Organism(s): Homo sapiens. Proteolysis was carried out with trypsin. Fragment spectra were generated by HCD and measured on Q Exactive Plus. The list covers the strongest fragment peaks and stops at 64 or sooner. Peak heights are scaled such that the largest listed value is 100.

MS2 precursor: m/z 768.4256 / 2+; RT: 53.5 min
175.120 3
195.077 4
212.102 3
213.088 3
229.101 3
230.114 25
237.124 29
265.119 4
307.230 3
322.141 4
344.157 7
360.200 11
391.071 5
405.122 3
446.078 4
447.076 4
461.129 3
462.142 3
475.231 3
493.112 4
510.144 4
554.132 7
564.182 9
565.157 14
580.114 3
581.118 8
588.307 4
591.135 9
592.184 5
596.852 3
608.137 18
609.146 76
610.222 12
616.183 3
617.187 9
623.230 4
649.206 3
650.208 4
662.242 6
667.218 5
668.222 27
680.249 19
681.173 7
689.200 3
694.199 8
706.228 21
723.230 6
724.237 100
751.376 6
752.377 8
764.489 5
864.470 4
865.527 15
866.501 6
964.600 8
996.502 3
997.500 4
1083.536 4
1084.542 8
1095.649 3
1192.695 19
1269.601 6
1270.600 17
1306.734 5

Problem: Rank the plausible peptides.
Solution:
- TQNPMVTGTSVLGVK(+4) 99%

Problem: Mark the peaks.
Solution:
m/z 230.11: b2
m/z 1192.70: y12
m/z 865.53: y9
m/z 964.60: y10
m/z 344.16: b3
m/z 1269.60: b13-NH3
m/z 1306.73: y13
m/z 764.49: y8
m/z 307.23: y3
m/z 212.10: b2-H2O
m/z 1095.65: y11
m/z 596.85: y12(2+)
m/z 213.09: b2-NH3

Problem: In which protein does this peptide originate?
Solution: Proteasome subunit beta type-4 (PSMB4, P28070), residues 46 to 60.